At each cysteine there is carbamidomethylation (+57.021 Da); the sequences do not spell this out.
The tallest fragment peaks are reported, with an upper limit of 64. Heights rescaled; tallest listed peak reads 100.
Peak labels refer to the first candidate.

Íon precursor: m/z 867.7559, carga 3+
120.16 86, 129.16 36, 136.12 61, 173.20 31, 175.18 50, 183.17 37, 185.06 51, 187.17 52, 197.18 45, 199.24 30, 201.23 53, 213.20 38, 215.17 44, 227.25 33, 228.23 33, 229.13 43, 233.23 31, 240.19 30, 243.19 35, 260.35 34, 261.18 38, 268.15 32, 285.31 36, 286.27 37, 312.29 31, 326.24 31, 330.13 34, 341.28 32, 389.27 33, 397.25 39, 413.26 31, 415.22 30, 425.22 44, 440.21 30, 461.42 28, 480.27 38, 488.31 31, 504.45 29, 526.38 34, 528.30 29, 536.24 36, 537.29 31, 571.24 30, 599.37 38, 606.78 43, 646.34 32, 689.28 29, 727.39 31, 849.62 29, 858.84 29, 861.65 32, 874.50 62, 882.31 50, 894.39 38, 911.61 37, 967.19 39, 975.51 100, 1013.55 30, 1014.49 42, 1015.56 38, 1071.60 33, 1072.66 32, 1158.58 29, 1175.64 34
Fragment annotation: 175.18 is y(1), 599.37 is y(4), 727.39 is y(5), 874.50 is y(6), 975.51 is y(7), 1175.64 is y(9), 187.17 is b(2), 286.27 is b(3), 415.22 is b(4), 528.30 is b(5), 1013.55 is b(9), 571.24 is b(10)²⁺, 397.25 is b(4)-H2O, 1158.58 is y(9)-NH3 or y(19)²⁺, 120.16 is immonium F, 136.12 is immonium Y
Best match: EGVEIQNENQTLASITFQNYFR (0.99)
Modifications: none; Molecular formula: C114H173N31O39; Theoretical neutral mass: 2600.2507 Da; Intensity explained: 30%; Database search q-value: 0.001; Measured neutral mass: 2600.246 Da; Order not shown by the fragments: E1-G2, Q6-N9, T11-A13, S14-I15, N19-F21

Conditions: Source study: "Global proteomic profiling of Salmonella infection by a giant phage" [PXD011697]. The sample: organism: Salmonella enterica serovar Typhimurium; material: cells; medium: M9CA medium with glucose. Cleaved with trypsin. MS/MS acquired on Orbitrap Fusion Lumos. Fragments were measured at unit resolution, so match them within 0.5 m/z.